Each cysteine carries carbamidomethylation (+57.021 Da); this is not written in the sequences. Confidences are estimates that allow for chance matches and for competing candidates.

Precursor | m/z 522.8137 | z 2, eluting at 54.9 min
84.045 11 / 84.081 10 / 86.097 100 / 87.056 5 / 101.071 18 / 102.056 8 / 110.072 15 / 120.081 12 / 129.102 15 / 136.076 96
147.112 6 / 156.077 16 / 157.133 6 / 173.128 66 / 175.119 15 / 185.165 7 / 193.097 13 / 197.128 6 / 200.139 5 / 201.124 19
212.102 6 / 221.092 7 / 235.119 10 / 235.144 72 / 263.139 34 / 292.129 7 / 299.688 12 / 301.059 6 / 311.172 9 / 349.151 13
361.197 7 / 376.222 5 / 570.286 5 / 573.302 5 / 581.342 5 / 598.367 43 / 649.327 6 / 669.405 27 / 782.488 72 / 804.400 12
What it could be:
#1 YVIAPNVIR	toss-up
#2 YVLAPNVIR	toss-up
These differ only by I and L, which have the same mass.
Assigned peaks for the first candidate:
84.045 11 <unknown> / 84.081 10 <unknown> / 86.097 100 <imm(L/I)> / 87.056 5 <imm(N)> / 101.071 18 <unknown> / 102.056 8 <unknown> / 110.072 15 <unknown> / 120.081 12 <unknown> / 129.102 15 <unknown> / 136.076 96 <imm(Y)>
147.112 6 <unknown> / 156.077 16 <unknown> / 157.133 6 <unknown> / 173.128 66 <unknown> / 175.119 15 <y1> / 185.165 7 <unknown> / 193.097 13 <unknown> / 197.128 6 <unknown> / 200.139 5 <unknown> / 201.124 19 <unknown>
212.102 6 <int. PN> / 221.092 7 <unknown> / 235.119 10 <unknown> / 235.144 72 <a2> / 263.139 34 <b2> / 292.129 7 <unknown> / 299.688 12 <y5++> / 301.059 6 <unknown> / 311.172 9 <int. PNV> / 349.151 13 <unknown>
361.197 7 <unknown> / 376.222 5 <b3> / 570.286 5 <unknown> / 573.302 5 <unknown> / 581.342 5 <y5-NH3> / 598.367 43 <y5> / 649.327 6 <unknown> / 669.405 27 <y6> / 782.488 72 <y7> / 804.400 12 <unknown>

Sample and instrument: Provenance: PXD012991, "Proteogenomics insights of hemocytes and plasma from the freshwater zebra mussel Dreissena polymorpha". Sample from Dreissena polymorpha. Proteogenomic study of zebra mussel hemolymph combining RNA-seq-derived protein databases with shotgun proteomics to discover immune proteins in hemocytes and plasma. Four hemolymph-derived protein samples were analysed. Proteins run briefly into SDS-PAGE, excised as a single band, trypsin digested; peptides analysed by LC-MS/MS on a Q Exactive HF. For digestion, trypsin was used.